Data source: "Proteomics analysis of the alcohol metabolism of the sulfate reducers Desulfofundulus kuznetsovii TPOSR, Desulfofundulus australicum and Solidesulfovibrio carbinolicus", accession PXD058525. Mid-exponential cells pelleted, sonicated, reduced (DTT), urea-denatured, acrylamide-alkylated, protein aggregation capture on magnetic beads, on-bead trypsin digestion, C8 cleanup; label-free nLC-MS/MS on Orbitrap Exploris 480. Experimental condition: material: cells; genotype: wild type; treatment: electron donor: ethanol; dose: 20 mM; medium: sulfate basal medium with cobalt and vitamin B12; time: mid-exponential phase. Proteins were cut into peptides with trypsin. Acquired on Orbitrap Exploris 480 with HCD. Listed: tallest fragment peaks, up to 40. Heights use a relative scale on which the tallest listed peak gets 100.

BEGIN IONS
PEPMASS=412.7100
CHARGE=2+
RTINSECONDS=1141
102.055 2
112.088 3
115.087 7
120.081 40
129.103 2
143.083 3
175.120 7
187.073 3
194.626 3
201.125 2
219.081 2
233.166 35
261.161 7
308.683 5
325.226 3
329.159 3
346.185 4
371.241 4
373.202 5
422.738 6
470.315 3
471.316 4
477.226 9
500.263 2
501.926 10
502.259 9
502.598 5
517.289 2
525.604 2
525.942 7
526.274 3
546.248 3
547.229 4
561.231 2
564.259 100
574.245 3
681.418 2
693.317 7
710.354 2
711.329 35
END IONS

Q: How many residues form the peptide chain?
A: Length: 7 residues.

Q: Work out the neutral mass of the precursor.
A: Mass (neutral) 823.405 Da, computed as (m/z − 1.00728) × 2.

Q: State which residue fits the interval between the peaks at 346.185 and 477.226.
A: The match is methionine (M): gap 131.041, residue mass 131.040.

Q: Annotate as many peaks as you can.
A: 175.120 y1 +R; 346.185 y3 +NG; 477.226 y4 +M; 564.259 y5 +S; 711.329 y6 +F; 261.161 b2 +LF; 329.159 y3-NH3; 546.248 y5-H2O; 547.229 y5-NH3; 693.317 y6-H2O; 233.166 a2; 219.081 int(SM); 112.088 imm(R-NH3); 120.081 imm(F)

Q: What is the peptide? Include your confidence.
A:
* LFSMNGR (confidence 99%)

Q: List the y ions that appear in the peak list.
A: y1, y3, y4, y5 and y6.